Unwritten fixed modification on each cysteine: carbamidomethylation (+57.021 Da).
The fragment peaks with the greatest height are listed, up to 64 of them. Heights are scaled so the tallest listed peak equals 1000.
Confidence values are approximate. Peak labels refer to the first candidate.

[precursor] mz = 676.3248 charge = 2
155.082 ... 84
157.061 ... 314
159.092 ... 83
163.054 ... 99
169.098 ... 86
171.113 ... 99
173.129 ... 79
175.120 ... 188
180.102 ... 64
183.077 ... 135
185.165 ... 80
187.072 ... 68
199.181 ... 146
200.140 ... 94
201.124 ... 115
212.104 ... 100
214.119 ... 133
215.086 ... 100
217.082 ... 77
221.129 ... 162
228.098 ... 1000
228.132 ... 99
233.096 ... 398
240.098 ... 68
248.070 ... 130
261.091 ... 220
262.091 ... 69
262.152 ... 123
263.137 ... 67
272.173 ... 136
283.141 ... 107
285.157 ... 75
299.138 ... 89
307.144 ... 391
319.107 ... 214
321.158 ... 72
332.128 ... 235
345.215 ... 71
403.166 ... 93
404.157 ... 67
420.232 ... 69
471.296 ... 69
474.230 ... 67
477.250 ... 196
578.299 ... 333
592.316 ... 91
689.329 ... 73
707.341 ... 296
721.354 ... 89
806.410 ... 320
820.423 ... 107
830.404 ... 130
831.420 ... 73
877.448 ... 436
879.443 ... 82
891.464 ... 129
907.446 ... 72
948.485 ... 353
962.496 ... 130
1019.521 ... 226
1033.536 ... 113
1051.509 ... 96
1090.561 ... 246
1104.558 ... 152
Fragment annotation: no assignments
Peptide matches: none found
Measured neutral mass: 1350.635 Da

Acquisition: Proteins were subjected to digestion with trypsin. The instrument was Q Exactive.